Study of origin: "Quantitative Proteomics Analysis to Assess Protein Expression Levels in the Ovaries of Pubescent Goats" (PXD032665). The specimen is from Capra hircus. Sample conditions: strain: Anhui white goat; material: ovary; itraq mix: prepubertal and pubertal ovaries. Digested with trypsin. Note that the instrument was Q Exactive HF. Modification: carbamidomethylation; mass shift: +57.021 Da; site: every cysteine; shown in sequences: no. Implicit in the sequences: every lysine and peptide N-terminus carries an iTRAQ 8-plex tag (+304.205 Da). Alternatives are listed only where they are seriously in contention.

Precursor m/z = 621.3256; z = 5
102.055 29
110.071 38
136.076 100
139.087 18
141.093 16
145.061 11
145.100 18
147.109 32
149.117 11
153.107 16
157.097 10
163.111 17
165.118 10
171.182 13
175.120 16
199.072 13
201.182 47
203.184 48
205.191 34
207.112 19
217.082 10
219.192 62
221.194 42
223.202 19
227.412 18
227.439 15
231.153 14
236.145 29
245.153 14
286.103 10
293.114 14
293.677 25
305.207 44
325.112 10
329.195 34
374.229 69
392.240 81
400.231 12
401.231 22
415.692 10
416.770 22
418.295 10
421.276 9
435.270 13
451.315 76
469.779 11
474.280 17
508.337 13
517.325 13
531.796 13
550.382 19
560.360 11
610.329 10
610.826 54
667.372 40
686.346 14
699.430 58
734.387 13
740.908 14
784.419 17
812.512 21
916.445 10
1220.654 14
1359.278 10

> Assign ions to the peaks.
175.120 → y1
329.195 → y3
400.231 → y4
416.770 → y5++
474.280 → y6++
531.796 → y7++
1220.654 → y9
610.826 → y9++
667.372 → y10++
740.908 → y11++
784.419 → y12++
392.240 → b1
699.430 → b4
812.512 → b5
102.055 → Imm-E
136.076 → Imm-Y

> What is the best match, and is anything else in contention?
1. SPPLIGSESAYESFLSADDKAPGR, probability 99%